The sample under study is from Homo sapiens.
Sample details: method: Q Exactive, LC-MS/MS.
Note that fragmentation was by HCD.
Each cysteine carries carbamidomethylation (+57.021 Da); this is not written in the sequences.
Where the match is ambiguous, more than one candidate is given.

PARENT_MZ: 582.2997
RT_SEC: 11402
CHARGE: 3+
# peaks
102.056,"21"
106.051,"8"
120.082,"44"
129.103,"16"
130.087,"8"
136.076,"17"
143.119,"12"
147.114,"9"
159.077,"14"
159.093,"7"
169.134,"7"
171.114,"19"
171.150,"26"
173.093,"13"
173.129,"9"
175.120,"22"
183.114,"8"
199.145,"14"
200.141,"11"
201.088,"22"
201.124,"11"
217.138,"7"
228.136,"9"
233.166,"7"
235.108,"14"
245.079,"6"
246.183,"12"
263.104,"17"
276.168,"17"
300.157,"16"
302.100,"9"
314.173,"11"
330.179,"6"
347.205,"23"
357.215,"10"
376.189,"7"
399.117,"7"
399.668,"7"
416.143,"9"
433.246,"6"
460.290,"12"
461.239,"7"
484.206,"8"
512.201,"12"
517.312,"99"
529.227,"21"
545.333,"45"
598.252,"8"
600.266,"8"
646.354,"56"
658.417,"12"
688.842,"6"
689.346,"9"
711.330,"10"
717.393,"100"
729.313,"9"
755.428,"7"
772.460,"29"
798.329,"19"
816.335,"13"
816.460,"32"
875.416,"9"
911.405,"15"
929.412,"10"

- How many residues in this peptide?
  It contains 17 residues.

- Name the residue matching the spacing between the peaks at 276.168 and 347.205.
  Delta = 71.037; match: alanine (A) (residue mass 71.037).

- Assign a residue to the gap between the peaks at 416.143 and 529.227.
  Delta = 113.084; match: leucine or isoleucine (L/I) (residue mass 113.084).

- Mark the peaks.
  - 175.12: y1
- 276.17: y2
- 347.21: y3
- 460.29: y4
- 517.31: y5
- 646.35: y6
- 717.39: y7
- 816.46: y8
- 302.10: b3
- 416.14: b4
- 529.23: b5
- 600.27: b6
- 729.31: b7
- 816.34: b8
- 330.18: y3-NH3
- 399.12: b4-NH3
- 512.20: b5-NH3
- 798.33: b8-H2O
- 143.12: VA-CO internal
- 171.11: VA internal
- 173.09: AT internal
- 173.13: SL-CO internal
- 183.11: SL-H2O internal
- 200.14: NI-CO internal
- 201.09: AE internal
- 201.12: SL internal
- 228.14: NI internal
- 300.16: VAE internal
- 102.06: Imm-E

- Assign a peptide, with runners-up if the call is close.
  1. N(+0.98)GENIAESLVAEGLATR (confidence 0.99)
Further peaks fit a co-eluting peptide: VVDFIDEGVNIGLEVK, charge 3, m/z 582.65; its peaks: y1 147.11, b2 199.15, y2 246.18, b3 314.17, b4 461.24, y5 545.33, y6 658.42, y7 772.46, b8 875.42